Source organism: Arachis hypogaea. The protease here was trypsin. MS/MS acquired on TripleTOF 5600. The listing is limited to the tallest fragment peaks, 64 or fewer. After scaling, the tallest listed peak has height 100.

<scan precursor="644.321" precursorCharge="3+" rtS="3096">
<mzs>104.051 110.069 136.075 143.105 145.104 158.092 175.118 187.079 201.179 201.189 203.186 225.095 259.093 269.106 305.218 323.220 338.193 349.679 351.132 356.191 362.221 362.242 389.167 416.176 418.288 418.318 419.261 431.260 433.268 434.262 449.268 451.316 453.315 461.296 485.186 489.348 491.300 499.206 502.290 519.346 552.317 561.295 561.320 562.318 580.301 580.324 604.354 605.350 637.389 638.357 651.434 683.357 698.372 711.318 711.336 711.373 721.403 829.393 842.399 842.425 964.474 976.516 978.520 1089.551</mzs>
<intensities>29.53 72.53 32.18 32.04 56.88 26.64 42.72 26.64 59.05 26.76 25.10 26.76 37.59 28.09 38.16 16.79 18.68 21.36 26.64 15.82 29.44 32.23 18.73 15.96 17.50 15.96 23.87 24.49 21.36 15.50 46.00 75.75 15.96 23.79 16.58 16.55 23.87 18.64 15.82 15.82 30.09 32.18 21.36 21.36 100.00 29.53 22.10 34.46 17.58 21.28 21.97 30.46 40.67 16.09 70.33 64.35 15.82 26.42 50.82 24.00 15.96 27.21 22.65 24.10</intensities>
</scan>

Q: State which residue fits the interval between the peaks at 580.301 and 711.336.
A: They sit 131.035 apart, and that matches methionine (M) (residue mass 131.040).

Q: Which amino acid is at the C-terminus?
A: It is arginine (R).

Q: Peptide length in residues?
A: The peptide has 14 residues.

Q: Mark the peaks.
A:
y1	175.118
y5	561.295
y6(2+)	349.679
y7	829.393
y9	1089.551
b2	449.268
b3	580.301
b4	711.336
b5	842.399
y1-17	158.092
b2-18	431.260
a3	552.317
imm. M	104.051
imm. H	110.069

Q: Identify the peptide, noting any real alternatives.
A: [iTRAQ8plex]-GSMMMIFMHSIGER (0.99)

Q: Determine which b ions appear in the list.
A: b2, b3, b4 and b5.

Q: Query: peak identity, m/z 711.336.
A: The peak at m/z 711.336 is assigned to b4, which represents the first 4 residues (GSMM), charge 1+.

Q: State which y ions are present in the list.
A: y1, y5, y6, y7 and y9.